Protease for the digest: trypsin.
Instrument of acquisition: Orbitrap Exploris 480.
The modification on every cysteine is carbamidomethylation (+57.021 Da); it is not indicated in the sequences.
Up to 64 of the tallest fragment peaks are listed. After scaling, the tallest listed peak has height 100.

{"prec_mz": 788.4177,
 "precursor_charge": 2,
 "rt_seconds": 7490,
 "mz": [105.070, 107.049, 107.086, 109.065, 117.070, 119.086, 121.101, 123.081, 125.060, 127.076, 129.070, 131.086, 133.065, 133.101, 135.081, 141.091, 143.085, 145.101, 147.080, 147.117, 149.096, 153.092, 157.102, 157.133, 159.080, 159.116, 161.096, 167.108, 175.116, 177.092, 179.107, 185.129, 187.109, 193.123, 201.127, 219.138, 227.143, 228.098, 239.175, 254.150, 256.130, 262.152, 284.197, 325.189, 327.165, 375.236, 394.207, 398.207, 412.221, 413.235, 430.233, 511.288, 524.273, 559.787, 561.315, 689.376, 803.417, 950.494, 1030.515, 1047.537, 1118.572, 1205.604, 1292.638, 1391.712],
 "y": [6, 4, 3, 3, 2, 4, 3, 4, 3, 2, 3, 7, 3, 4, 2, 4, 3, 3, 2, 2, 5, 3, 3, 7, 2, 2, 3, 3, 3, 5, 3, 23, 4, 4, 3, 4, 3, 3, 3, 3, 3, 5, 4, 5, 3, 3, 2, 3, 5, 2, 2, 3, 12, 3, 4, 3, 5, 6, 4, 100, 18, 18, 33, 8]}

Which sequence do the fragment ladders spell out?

Precursor m/z 788.4177, charge 2+, neutral mass 1574.821 Da.

In the y series, reading runs from the C-terminus and begins at water plus a proton (19.018):
y1 175.116: +156.098 = R
y2 262.152: +87.036 = S
y3 375.236: +113.084 = L/I
y4 561.315: +186.079 = W
y5 689.376: +128.061 = Q
y6 803.417: +114.041 = N
y7 950.494: +147.077 = F
y8 1047.537: +97.043 = P
y9 1118.572: +71.035 = A
y10 1205.604: +87.032 = S
y11 1292.638: +87.034 = S
y12 1391.712: +99.074 = V
Between the last y ion and the whole peptide (MH+): 184.12 = tentatively A + L/I, order unknown

b series from the N-terminal end, starting value H+ (1.007):
b2 185.129: +184.122 = tentatively A + L/I, order unknown
b3 284.197: +99.068 = V

Reading, N- to C-terminus: {184.122}VSSAPFNQWLSR (unresolved stretches are given as masses). I and L are not distinguished.

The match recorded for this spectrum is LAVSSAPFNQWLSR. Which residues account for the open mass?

184.122 = LA (calculated 184.121)
Peptide mass: 1574.821 Da (calculated).

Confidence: 0.99
Matched peaks: a(2) 157.133; y(1) 175.116; b(2) 185.129; int. VS 187.109; int. SAP 256.130; y(2) 262.152; b(3) 284.197; y(3) 375.236; b(6)-H2O 511.288; y(8)^2+ 524.273; y(9)^2+ 559.787; y(4) 561.315; y(5) 689.376; y(6) 803.417; y(7) 950.494; y(8)-NH3 1030.515; y(8) 1047.537; y(9) 1118.572; y(10) 1205.604; y(11) 1292.638; y(12) 1391.712